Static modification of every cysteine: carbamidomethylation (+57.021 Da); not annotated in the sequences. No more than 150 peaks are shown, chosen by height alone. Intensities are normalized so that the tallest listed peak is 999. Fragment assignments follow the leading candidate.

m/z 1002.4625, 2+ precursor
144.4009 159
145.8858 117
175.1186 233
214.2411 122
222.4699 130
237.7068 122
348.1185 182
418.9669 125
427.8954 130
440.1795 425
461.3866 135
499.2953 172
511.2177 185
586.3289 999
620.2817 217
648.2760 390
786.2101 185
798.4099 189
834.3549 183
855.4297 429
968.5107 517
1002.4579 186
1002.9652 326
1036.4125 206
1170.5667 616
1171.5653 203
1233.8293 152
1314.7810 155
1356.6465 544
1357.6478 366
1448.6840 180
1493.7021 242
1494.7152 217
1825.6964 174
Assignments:
- 175.12: y(1)
- 440.18: b(3)
- 499.30: y(4)
- 511.22: b(4)
- 586.33: y(5)
- 620.28: a(5)
- 648.28: b(5)
- 798.41: y(7)
- 834.35: b(6)
- 855.43: y(8)
- 968.51: y(9)
- 1002.46: prec²⁺
- 1002.97: prec²⁺+i
- 1036.41: b(8)
- 1170.57: y(11)
- 1171.57: y(11)+i
- 1356.65: y(12)
- 1357.65: y(12)+i
- 1493.70: y(13)
- 1494.72: y(13)+i
What it could be:
* (fo)-TYFAHWSDLGPDSPQVR | 90%
PTMs: formylation on the N-terminus
Molecular formula: C91H126N24O28
Calculated monoisotopic mass: 2002.9173 Da
Cleavages seen: 10 of 16
From protein: Alpha-2 globin (Q19LH2)
Location: 42-58
Species: Sparus aurata
Measured neutral mass: 2002.910 Da

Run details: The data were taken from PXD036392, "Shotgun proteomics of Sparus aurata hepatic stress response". The sample analysed here came from Sparus aurata. Conditions of this sample: material: liver; trial: hypoxia; time: 48 h. Enzyme used for proteolysis: trypsin. The instrument used was Q Exactive.